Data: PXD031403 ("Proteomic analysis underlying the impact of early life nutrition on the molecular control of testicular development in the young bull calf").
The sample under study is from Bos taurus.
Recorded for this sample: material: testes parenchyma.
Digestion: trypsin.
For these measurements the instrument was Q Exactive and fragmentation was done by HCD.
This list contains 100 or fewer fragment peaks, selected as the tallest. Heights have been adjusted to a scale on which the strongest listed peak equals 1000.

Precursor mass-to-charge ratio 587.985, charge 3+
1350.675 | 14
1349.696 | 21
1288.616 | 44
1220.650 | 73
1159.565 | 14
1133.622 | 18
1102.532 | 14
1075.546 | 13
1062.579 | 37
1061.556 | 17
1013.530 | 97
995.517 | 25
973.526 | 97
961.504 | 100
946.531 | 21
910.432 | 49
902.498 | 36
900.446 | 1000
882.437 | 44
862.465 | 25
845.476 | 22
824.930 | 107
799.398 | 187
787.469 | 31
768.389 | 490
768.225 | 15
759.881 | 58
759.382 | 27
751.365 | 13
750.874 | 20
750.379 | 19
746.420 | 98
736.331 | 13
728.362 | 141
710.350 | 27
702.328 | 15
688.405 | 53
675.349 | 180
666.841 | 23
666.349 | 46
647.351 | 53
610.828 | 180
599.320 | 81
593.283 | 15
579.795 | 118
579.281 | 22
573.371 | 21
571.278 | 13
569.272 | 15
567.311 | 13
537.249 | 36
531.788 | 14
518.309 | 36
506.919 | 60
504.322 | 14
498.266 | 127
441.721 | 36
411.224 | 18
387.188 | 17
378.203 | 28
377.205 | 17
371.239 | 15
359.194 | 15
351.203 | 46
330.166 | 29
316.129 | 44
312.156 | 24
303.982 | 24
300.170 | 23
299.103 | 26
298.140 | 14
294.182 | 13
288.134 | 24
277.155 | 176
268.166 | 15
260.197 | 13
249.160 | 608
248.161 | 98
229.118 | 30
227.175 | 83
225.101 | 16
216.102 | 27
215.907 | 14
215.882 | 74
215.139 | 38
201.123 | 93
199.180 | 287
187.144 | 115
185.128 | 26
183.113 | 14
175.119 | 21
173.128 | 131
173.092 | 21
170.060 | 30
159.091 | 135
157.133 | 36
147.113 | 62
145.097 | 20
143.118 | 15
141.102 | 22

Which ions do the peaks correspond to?
| m/z | ion |
|---|---|
| 147.113 | y1 |
| 159.091 | imm(W) |
| 199.180 | a2 |
| 227.175 | b2 |
| 248.161 | y2 |
| 288.134 | y5-H2O(2+) |
| 359.194 | y3-H2O |
| 377.205 | y3 |
| 531.788 | y9(2+) |
| 567.311 | y10(2+) |
| 593.283 | y5 |
| 610.828 | y11(2+) |
| 666.349 | y12-H2O(2+) |
| 666.841 | y12-NH3(2+) |
| 675.349 | y12(2+) |
| 759.382 | y13-H2O(2+) |
| 759.881 | y13-NH3(2+) |
| 768.389 | y13(2+) |
| 824.930 | y14(2+) |
| 862.465 | y7 |
| 1062.579 | y9 |
| 1133.622 | y10 |
| 1220.650 | y11 |
| 1349.696 | y12 |

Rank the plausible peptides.
* ILWESASLLRSEETK [99%]
Probably mixed in: YLTAETFGFK [z=2] - b2 277.155, y2 294.182, y3 351.203, b3 378.203, y5 599.320, y6 728.362, y7 799.398, y8 900.446, y9 1013.530